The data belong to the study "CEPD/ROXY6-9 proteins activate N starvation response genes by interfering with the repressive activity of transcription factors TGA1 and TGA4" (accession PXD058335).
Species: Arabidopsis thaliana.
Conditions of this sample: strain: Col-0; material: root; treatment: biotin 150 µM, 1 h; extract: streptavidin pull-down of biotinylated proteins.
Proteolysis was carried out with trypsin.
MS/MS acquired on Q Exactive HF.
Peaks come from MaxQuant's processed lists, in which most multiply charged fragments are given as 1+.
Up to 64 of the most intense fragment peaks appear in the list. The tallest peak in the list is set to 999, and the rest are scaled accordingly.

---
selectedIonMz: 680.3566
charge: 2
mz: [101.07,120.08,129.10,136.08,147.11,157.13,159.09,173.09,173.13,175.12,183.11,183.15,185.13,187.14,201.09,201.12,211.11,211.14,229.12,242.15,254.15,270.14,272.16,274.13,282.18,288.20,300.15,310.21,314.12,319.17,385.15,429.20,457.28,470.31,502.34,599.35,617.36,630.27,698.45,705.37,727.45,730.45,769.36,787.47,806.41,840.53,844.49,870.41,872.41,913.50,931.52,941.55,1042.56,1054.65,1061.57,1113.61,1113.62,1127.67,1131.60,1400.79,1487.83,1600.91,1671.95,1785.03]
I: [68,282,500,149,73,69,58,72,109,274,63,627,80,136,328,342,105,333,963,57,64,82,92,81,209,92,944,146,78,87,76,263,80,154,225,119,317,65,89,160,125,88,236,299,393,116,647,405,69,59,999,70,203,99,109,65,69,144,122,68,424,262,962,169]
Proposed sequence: (fo)-SIAESGGIDTLLR 65%; S(fo)IAESGGIDTLLR 20%
The doubt is over which residue is modified.
Neutral mass: 1358.699 Da
Marked peaks (top candidate):
175.12 → y(1)
288.20 → y(2)
502.34 → y(4)
617.36 → y(5)
787.47 → y(7)
844.49 → y(8)
931.52 → y(9)
1131.60 → y(11)
229.12 → b(2)
300.15 → b(3)
429.20 → b(4)
630.27 → b(7)
599.35 → y(5)-H2O
211.11 → b(2)-H2O
201.12 → a(2)
272.16 → a(3)
157.13 → int(IA-CO)
173.09 → int(AE-CO)
185.13 → int(IA)
201.09 → int(AE)